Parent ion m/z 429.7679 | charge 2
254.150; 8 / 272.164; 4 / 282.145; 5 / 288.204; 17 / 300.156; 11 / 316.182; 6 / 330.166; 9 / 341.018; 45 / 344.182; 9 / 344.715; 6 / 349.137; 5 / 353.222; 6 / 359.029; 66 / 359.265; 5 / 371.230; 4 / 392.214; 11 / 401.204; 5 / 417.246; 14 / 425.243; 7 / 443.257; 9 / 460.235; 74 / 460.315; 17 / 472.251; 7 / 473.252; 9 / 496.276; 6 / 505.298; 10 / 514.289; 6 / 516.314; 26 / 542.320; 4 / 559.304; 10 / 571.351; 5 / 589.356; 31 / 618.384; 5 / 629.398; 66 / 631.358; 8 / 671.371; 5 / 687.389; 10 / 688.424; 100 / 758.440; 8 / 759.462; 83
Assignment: VAVETLVK (very strong)
Modified residues: none
Chemical formula: C39H71N9O12
Calculated mass: 857.5222 Da
Error: -1.1 ppm
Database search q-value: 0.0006
Fragment annotation:
  359.265 y3
  460.315 y4
  589.356 y5
  688.424 y6
  344.715 y6^2
  759.462 y7
  571.351 y5-18
  371.230 y7-18^2
  330.166 internal VET
  344.182 internal ETL
  401.204 internal AVET
Likely also present: EGLVPMGR/2 at m/z 429.73, with b3 300.156, y4 460.235, b5 496.276, y5 559.304

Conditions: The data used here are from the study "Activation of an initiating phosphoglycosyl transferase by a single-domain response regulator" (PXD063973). Derived from Myxococcus xanthus DK 1622. Recorded for this sample: strain: DK1622 background; material: cells. The sample was digested using trypsin. Instrument and fragmentation method: Orbitrap Exploris 480, HCD.